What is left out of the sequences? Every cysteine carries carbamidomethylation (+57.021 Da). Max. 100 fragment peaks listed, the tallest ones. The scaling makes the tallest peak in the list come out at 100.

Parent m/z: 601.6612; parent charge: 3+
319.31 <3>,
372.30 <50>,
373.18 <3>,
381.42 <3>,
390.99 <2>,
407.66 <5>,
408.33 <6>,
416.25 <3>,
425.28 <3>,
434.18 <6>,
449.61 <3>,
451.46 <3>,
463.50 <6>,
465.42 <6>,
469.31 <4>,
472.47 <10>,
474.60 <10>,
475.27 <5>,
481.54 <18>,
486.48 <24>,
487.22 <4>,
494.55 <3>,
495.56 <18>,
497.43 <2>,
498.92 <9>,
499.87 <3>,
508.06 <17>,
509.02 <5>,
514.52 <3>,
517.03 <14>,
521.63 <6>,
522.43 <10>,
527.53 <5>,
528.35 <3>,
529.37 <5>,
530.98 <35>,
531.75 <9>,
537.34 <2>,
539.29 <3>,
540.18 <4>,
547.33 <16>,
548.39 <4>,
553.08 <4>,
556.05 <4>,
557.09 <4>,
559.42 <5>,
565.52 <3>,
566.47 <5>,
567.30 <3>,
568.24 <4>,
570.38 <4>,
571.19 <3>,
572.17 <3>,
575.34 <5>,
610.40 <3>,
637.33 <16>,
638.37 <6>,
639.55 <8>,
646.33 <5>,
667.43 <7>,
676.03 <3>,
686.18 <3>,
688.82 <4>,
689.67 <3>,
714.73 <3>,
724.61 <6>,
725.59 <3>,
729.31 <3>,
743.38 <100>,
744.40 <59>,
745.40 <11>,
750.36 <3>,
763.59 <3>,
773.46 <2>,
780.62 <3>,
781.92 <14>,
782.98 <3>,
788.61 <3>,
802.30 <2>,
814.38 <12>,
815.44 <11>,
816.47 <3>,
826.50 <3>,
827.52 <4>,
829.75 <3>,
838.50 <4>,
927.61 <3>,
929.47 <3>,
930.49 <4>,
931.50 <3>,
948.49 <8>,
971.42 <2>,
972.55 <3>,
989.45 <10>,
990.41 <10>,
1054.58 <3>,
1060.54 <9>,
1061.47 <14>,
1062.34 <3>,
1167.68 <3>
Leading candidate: (fo)-IHFVLTSYAPVISAEK
Confidence in the match: 60%
Not ruled out: IHFVLTS(fo)YAPVISAEK 15%; IHFVLT(fo)SYAPVISAEK 5%
The peaks do not settle the modification site.
Measured neutral mass: 1801.962 Da
Ion assignments (best match): {"y4+": 434.18, "y5+": 547.33, "y6+": 646.33, "y7+": 743.38, "y7++": 372.30, "y8+": 814.38, "y8++": 407.66, "b7+": 826.50, "b8+": 989.45, "b8++": 495.56, "b9+": 1060.54, "b9++": 530.98, "y5+ isotope": 548.39, "y7+ isotope": 744.40}

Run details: This sample is of Trypanosoma cruzi Dm28c origin. Sample conditions: strain: Dm28c; treatment: pull-down bait TcSub2. Digestion: trypsin. Note that the instrument was LTQ Orbitrap XL ETD. Fragments were measured at unit resolution, so match them within 0.5 m/z.